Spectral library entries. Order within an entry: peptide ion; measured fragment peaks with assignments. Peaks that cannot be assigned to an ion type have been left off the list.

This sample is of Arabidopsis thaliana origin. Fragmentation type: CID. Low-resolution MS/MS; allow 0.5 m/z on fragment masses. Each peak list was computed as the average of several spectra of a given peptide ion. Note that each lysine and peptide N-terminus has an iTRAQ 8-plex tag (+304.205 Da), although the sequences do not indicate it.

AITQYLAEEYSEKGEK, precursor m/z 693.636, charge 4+
> 451.26 75 = y1
> 489.37 18 = b2
> 535.51 44 = y4++
> 580.35 32 = y2
> 597.95 31 = b8++
> 637.37 100 = y3
> 638.48 23 = y3 isotope
> 643.52 77 = y6++
> 718.36 25 = b4
> 744.05 26 = b10++
> 787.63 43 = b11++
> 852.22 97 = b12++
> 854.08 38 = y9++
> 994.63 36 = b6
> 1065.58 18 = b7
Confidence in the match: confident

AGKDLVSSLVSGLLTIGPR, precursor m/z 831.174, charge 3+
> 596.84 49 = b6++
> 656.55 29 = y6
> 731.48 100 = b9-H2O++
> 740.60 55 = b9++
> 790.02 86 = b10++
> 861.91 32 = b12++
> 913.52 72 = y9
> 914.48 38 = y9 isotope
> 918.86 67 = b13++
> 1012.50 74 = y10
> 1299.81 26 = y13
Confidence in the match: confident

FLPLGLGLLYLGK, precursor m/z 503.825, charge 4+
> 311.38 19 = y3++
> 392.89 48 = y4++
> 451.28 41 = y1
> 473.20 25 = b6++
> 534.49 32 = y7++
> 558.31 16 = b8++
> 591.23 19 = y8++
> 604.38 17 = y3-NH3
> 614.93 27 = b9++
> 619.60 40 = y9++
> 676.25 14 = y10++
> 696.48 84 = b10++
> 724.37 100 = y11++
Confidence in the match: confident